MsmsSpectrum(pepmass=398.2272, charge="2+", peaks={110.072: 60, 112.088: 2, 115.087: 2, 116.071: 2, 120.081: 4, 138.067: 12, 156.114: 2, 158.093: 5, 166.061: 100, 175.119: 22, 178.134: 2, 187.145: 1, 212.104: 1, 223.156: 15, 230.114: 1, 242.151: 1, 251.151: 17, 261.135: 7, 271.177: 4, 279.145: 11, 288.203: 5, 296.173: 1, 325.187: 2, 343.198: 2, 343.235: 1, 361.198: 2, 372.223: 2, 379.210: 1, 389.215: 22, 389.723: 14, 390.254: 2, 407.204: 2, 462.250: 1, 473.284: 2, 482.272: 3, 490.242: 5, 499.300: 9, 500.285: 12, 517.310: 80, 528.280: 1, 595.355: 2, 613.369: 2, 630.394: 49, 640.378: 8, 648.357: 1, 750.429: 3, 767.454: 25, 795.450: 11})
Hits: {"[Formyl]-HLVGSVR": 0.80}
Observed mass: 794.440 Da
Fragment assignments: 166.061 -> b1, 517.310 -> y5, 110.072 -> imm H, 630.394 -> y6, 175.119 -> y1, 251.151 -> a2, 500.285 -> y5-17, 138.067 -> a1, 279.145 -> b2, 795.450 -> parent, 499.300 -> y5-18, 261.135 -> b2-18, 158.093 -> y1-17, 112.088 -> imm R-17, 613.369 -> y6-17, 343.198 -> internal-VGSV

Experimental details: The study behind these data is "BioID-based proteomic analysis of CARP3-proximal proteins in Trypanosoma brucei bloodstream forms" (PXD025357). Species sampled: Trypanosoma brucei. The sample: material: cells; time: bloodstream form. enzyme=trypsin. Instrument: Q Exactive. The software merged each recognised isotope cluster into one peak at charge 1.